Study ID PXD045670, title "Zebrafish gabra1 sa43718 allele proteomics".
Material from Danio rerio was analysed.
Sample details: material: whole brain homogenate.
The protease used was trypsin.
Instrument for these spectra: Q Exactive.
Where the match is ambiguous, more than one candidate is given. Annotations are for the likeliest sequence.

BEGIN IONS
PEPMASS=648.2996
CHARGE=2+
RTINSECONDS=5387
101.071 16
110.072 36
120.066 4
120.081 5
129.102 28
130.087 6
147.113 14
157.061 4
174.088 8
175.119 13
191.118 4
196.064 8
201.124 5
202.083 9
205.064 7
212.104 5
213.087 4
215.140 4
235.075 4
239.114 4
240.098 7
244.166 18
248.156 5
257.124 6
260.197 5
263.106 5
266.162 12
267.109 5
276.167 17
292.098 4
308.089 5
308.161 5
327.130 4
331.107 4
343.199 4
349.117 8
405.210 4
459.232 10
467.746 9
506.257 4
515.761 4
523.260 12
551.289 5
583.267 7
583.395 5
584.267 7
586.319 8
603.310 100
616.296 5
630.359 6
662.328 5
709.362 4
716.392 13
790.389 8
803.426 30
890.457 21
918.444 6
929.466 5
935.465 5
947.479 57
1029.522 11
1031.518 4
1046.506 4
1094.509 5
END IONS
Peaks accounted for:
- 175.119: y1 +R
- 276.167: y2 +T
- 405.210: y3 +E
- 506.257: y4 +T
- 603.310: y5 +P
- 716.392: y6 +L
- 803.426: y7 +S
- 890.457: y8 +S
- 947.479: y9 +G
- 1094.509: y10 +M(+15.99)
- 202.083: b2 +NS
- 349.117: b3 +M(+15.99)
- 929.466: y9-H2O
- 331.107: b3-H2O
- 174.088: a2
- 616.296: p-CH4SO++
- 201.124: int. SL
- 205.064: int. M(+15.99)G
- 235.075: int. SM(+15.99)
- 292.098: int. SM(+15.99)G
Top hit: NSM(+15.99)GSSLPTETR
Certainty: 0.99
Explained intensity: 48%
Protein: Titin isoform X1 (ttn.1, A0AC58GHJ4)
Taxon: Danio rerio
Order not shown by the fragments: N1-S2